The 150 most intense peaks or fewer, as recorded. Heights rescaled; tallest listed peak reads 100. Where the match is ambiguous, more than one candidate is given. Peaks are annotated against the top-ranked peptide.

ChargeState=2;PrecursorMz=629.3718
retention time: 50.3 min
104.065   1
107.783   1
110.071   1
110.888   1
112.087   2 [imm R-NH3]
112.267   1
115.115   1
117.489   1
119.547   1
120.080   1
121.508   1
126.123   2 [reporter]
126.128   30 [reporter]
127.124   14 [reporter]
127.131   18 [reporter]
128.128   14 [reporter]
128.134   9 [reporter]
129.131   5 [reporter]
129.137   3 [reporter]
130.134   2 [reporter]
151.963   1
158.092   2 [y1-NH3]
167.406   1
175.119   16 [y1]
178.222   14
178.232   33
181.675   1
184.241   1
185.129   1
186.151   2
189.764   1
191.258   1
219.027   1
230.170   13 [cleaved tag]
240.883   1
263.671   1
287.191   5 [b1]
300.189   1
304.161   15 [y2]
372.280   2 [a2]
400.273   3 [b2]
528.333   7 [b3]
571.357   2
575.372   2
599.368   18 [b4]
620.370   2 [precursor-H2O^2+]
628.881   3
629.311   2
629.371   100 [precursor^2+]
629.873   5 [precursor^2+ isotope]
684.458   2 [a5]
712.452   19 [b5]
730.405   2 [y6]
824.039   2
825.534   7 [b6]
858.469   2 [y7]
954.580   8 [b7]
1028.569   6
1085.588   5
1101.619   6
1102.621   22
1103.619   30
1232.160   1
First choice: [+229.1629]-GLQALLEER
How sure: secure, 99%
Chemical formula: C52[13C]4H97N14[15N]O17; Monoisotopic mass: 1256.7291 Da; Precursor error: -0.1 ppm; Cleavages seen: 8 of 8; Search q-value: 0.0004; Protein match: Coiled-coil and C2 domain-containing protein 1B (Cc2d1b, Q5FVK6); Location: 166-174; Taxon: Rattus norvegicus

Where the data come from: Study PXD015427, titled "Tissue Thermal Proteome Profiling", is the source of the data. The sample under study is from Rattus norvegicus. The protein sample was treated with trypsin for digestion. Fragmentation was carried out by HCD, with Q Exactive as the instrument.